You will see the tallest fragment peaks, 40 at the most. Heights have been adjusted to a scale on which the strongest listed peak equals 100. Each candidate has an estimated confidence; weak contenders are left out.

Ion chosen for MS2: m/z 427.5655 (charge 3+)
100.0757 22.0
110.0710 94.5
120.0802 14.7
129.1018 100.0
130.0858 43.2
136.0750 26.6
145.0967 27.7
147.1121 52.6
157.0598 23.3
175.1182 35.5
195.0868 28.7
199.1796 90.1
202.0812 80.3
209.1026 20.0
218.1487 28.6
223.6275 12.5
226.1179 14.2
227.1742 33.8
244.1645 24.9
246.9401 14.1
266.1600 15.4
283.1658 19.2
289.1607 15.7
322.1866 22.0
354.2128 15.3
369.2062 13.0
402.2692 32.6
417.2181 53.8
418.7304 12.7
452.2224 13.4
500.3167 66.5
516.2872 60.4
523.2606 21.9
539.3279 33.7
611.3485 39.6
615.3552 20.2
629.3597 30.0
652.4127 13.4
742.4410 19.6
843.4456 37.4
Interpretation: ATHKPMVVQNR (confidence 99%)
Modified residues: none; Monoisotopic mass: 1279.6819 Da; Precursor error: -5.7 ppm; Share of listed intensity explained: 26%; Backbone bonds with an ion: 6 of 10; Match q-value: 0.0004; Protein: Putative 2,5-diketo-D-gluconic acid reductase (NITMOv2_2022, A0A0K2GC65); Taxon: Nitrospira moscoviensis; Order not shown by the fragments: A1-K4, P5-M6
Fragment ions:
100.0757 22.0 (none)
110.0710 94.5 (immonium H)
120.0802 14.7 (none)
129.1018 100.0 (none)
130.0858 43.2 (none)
136.0750 26.6 (none)
145.0967 27.7 (a2)
147.1121 52.6 (none)
157.0598 23.3 (none)
175.1182 35.5 (y1)
195.0868 28.7 (none)
199.1796 90.1 (none)
202.0812 80.3 (none)
209.1026 20.0 (none)
218.1487 28.6 (none)
223.6275 12.5 (none)
226.1179 14.2 (none)
227.1742 33.8 (none)
244.1645 24.9 (none)
246.9401 14.1 (none)
266.1600 15.4 (none)
283.1658 19.2 (none)
289.1607 15.7 (y2)
322.1866 22.0 (none)
354.2128 15.3 (none)
369.2062 13.0 (none)
402.2692 32.6 (none)
417.2181 53.8 (y3)
418.7304 12.7 (none)
452.2224 13.4 (none)
500.3167 66.5 (none)
516.2872 60.4 (y4)
523.2606 21.9 (none)
539.3279 33.7 (none)
611.3485 39.6 (none)
615.3552 20.2 (y5)
629.3597 30.0 (none)
652.4127 13.4 (none)
742.4410 19.6 (none)
843.4456 37.4 (y7)
Likely also present: SNIHALAK, charge 2, m/z 427.25; its peaks: y1 147.1121; b2 202.0812; y2 218.1487; y4 402.2692; b4 452.2224; b5 523.2606; y5 539.3279; y6 652.4127

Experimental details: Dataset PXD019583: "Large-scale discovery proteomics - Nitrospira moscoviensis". The sample comes from Nitrospira moscoviensis. Sample conditions: run type: fraction series; strain: M-1; genome: NZ_CP011801.1; material: cells; medium: NOB mineral salts medium with nitrite; setting: membrane bioreactor, steady state; extract: soluble protein fraction, high pH reversed-phase fractionated; fraction: high pH fraction 3. The protease used was trypsin. Note that the instrument was Q Exactive.